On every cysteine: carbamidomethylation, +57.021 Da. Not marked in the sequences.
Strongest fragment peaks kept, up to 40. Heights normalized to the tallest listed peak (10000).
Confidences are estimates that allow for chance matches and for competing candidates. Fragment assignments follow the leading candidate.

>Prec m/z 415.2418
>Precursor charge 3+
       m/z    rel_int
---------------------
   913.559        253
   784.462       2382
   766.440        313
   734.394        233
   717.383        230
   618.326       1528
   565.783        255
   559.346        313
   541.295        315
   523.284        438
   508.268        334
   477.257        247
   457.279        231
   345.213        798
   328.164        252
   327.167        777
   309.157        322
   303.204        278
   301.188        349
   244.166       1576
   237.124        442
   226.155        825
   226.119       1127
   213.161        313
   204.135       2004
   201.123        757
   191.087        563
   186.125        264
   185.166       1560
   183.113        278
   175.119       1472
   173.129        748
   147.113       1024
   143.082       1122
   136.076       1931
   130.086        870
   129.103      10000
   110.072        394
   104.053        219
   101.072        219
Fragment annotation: y1-H2O 129.103 | y7 784.462 | y2 244.166 | y1 147.113 | y1-NH3 130.086 | y2-H2O 226.155 | y3 345.213 | int. PQT 327.167 | b2 201.123 | a2 173.129 | int. PQT-H2O 309.157 | int. PQTIT 541.295 | y5 559.346 | y7-H2O 766.440 | b2-H2O 183.113 | imm(Q) 101.072 | imm(M) 104.053
Rank 1: ISMKPQTITPK
Reliability: firm
Modified residues: none
Elemental formula: C55H98N14O16S
Error: +2.4 ppm
Explained intensity: 58%
Bond coverage: 6 of 10
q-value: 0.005
From protein: Translation initiation factor RLI1 (NCU03061, Q7SD02)
Location: 412-422
Taxon: Neurospora crassa

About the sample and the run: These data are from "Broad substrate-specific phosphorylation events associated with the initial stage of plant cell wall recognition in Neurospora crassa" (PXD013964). The sample originates from Neurospora crassa. Conditions of this sample: strain: FGSC 2489; genotype: wild type; medium: Vogel's salts, pre-grown on 2% sucrose; treatment: D-xylose; dose: 2 mM; time: 2 minute. Digestion: trypsin. What were the spectra measured on? Q Exactive.